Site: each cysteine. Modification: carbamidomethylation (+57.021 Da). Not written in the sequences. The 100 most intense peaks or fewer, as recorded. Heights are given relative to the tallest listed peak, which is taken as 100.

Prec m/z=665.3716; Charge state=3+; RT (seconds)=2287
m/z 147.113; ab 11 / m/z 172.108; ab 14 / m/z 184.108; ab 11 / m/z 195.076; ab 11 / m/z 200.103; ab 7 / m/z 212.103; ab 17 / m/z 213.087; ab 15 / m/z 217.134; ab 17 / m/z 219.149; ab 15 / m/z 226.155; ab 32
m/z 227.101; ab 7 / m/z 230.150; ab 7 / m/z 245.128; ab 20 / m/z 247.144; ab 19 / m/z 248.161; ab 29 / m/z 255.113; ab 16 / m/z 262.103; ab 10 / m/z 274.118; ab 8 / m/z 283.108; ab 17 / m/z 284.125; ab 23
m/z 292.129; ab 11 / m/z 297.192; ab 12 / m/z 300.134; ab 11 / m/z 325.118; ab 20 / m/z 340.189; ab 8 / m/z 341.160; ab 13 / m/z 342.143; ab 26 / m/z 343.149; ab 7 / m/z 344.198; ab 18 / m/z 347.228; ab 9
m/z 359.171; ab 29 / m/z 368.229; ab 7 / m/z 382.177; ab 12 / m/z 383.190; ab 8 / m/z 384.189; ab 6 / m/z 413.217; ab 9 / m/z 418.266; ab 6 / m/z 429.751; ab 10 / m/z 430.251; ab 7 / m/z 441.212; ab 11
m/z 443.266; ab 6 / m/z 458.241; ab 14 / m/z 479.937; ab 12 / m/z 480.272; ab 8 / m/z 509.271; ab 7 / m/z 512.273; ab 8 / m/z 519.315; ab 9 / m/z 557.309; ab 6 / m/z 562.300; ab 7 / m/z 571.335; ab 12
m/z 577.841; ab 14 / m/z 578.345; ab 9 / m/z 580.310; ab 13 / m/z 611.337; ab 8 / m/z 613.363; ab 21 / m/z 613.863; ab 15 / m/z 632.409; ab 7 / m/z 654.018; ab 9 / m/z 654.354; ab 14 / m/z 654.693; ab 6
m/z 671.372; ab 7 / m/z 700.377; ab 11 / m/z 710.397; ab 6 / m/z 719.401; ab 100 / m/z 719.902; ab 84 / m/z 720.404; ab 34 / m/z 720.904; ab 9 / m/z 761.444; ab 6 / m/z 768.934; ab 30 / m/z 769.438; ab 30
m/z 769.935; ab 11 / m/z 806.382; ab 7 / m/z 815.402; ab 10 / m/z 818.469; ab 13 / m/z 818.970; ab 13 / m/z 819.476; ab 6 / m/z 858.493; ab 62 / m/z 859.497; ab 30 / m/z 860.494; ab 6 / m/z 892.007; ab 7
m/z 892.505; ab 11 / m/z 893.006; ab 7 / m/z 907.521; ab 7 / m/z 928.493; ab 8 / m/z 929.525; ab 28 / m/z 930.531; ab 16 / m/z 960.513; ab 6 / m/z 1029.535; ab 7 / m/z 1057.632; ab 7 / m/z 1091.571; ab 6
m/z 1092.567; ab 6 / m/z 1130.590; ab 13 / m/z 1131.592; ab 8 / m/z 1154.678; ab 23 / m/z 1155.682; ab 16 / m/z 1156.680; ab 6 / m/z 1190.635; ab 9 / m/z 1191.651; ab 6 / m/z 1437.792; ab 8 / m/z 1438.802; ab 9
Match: NPFVVPDAPKAPEITAVTK [confident]
Formula: C92H148N22O27
Calculated monoisotopic mass: 1993.0884 Da
Precursor mass error: +2.3 ppm
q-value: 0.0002
Order not fixed by the main ion series: N1-P2, E13-I14
Marked peaks:
147.113,y1
248.161,y2
347.228,y3
418.266,y4
519.315,y5
761.444,y7
858.493,y8
429.751,y8^2+
929.525,y9
1057.632,y10
1154.678,y11
577.841,y11^2+
613.363,y12^2+
1437.792,y14
719.401,y14^2+
768.934,y15^2+
818.469,y16^2+
892.007,y17^2+
212.103,b2
359.171,b3
458.241,b4
557.309,b5
654.354,b6
230.150,y2-H2O
710.397,y14-H2O^2+
195.076,b2-NH3
341.160,b3-H2O
342.143,b3-NH3
441.212,b4-NH3
184.108,a2
213.087,int. PD
217.134,int. PF-CO
219.149,int. FV-CO
226.155,int. PK
227.101,int. PE
245.128,int. PF
247.144,int. FV
284.125,int. PDA
297.192,int. APK
340.189,int. PEI
344.198,int. PFV
368.229,int. APKA
383.190,int. VPDA
443.266,int. PFVV
509.271,int. PDAPK
512.273,int. PEITA
580.310,int. PDAPKA
611.337,int. PEITAV
343.149,b3-NH3 M+1
430.251,y8^2+ M+1
578.345,y11^2+ M+1
613.863,y12^2+ M+1
719.902,y14^2+ M+1
720.404,y14^2+ M+2
720.904,y14^2+ M+3
769.438,y15^2+ M+1
769.935,y15^2+ M+2
818.970,y16^2+ M+1
819.476,y16^2+ M+2
859.497,y8 M+1
860.494,y8 M+2
892.505,y17^2+ M+1
893.006,y17^2+ M+2
930.531,y9 M+1
1155.682,y11 M+1
1156.680,y11 M+2
1438.802,y14 M+1

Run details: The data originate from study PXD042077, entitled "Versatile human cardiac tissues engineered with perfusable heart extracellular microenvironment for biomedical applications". The analysed material came from Sus scrofa domesticus. Decellularized porcine heart extracellular matrix (HEM) hydrogel, used as a scaffold for engineered human cardiac tissues, was profiled by bottom-up proteomics. The design tests reproducibility across production batches from one donor (A#1–A#3) and across different donor hearts (A, B, C). Conditions of this sample: material: decellularized heart extracellular matrix hydrogel. For digestion, trypsin was used. Which instrument and fragmentation? Q Exactive HF and HCD.